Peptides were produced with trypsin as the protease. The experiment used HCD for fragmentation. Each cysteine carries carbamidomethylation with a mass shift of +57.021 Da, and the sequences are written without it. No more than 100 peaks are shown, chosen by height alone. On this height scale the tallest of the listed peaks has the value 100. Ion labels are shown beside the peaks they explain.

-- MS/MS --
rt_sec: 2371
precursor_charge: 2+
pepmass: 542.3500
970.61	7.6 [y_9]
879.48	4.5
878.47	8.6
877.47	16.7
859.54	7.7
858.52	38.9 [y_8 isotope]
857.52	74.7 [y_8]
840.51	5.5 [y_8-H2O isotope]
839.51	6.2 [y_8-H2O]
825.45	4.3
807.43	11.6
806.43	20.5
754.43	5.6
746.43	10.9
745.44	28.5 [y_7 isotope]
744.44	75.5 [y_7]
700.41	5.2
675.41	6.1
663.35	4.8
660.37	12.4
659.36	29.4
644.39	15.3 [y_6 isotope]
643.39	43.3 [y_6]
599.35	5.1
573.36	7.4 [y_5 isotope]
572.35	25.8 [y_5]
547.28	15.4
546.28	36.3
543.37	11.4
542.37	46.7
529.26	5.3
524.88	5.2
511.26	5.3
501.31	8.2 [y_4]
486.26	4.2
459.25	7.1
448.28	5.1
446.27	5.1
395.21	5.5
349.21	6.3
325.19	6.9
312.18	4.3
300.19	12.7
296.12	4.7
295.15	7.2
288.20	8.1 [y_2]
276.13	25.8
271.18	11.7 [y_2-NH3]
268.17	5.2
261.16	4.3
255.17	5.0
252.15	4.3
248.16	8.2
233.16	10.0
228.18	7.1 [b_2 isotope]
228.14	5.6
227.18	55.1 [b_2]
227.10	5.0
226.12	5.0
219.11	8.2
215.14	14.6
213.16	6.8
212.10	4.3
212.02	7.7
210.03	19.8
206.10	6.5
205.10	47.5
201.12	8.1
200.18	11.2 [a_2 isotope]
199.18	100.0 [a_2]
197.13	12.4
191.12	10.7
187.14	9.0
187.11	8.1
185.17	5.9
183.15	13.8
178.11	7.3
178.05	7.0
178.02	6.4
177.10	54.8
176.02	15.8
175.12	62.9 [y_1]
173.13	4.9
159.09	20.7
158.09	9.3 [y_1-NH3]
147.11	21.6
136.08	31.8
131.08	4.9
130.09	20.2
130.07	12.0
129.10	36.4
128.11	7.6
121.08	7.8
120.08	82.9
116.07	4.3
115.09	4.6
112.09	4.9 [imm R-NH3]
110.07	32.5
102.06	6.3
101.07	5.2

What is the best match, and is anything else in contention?
LLLTAANVIR
Conf.: 99%